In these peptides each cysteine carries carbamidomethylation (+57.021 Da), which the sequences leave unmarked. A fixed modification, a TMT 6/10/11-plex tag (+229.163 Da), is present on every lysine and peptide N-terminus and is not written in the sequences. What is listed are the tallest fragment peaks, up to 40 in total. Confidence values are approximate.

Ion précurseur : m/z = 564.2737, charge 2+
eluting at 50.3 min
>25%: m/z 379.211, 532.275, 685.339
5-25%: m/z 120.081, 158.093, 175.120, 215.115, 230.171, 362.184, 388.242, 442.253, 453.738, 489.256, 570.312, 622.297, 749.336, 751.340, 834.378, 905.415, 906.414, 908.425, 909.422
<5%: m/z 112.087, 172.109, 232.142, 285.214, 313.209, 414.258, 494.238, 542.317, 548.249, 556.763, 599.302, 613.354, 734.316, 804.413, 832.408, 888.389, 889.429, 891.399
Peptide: M(+15.99)EQDFGR, confident
Modified residues: oxidation on M1; Chemical formula: C44[13C]4H75N12[15N]O16S; Precursor mass error: +4.3 ppm; Bonds covered: 6 of 6; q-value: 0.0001; From protein: Uncharacterized protein (Dhaf_1484, B8FP11); Location: 73-79; Organism: Desulfitobacterium hafniense
Peak labels: 175.120 y1+, 232.142 y2+, 379.211 y3+, 494.238 y4+, 622.297 y5+, 751.340 y6+, 749.336 b4+, 158.093 y1-NH3+, 215.115 y2-NH3+, 362.184 y3-NH3+, 734.316 y6-NH3+, 442.253 b2-CH4SO+, 570.312 b3-CH4SO+, 685.339 b4-CH4SO+, 832.408 b5-CH4SO+, 889.429 b6-CH4SO+, 532.275 p-CH4SO++, 112.087 imm. R-NH3, 120.081 imm. F, 230.171 intact tag

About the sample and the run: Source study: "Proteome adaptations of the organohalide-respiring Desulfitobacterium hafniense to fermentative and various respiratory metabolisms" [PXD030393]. The sample is from Desulfitobacterium hafniense DCB-2. Conditions of this sample: strain: DCB-2; material: cells; extract: OFF-Gel peptide fraction; fraction: 01. Proteins were digested with trypsin. Acquisition details: instrument Orbitrap Fusion Lumos, fragmentation HCD.